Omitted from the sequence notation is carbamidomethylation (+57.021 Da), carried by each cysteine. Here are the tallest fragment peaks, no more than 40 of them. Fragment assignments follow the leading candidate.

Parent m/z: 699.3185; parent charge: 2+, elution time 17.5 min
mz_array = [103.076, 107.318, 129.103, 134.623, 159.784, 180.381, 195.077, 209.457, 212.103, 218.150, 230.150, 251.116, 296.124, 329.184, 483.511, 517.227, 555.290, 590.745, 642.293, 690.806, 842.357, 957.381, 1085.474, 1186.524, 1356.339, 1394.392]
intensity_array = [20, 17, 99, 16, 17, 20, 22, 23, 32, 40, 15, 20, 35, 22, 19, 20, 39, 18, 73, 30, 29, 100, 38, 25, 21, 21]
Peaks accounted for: y2 (218.150) | y5 (555.290) | y8 (842.357) | y9 (957.381) | y10 (1085.474) | y11 (1186.524) | y12^2+ (642.293) | b2 (212.103) | b11^2+ (590.745) | y1-18 (129.103) | y3-18 (329.184) | b2-17 (195.077) | b3-17 (296.124) | b10-18^2+ (517.227) | parent-17^2+ (690.806) | TK internal (230.150)
Suggested sequence: NPTKDGDDAHEAK - 99%
Molecular formula: C56H88N18O24; Precursor error: +0.4 ppm; Matched intensity: 77%; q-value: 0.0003; Residues whose order the peaks leave open: G6-D8, A9-E11, A12-K13

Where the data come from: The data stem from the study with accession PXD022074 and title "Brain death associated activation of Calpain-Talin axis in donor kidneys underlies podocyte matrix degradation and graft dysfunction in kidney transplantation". organism=Homo sapiens. Conditions of this sample: run type: fraction series; material: kidney cortex biopsy, pooled; fraction: gel slice 06. Peptides were generated by digestion with trypsin. Recorded on Q Exactive HF.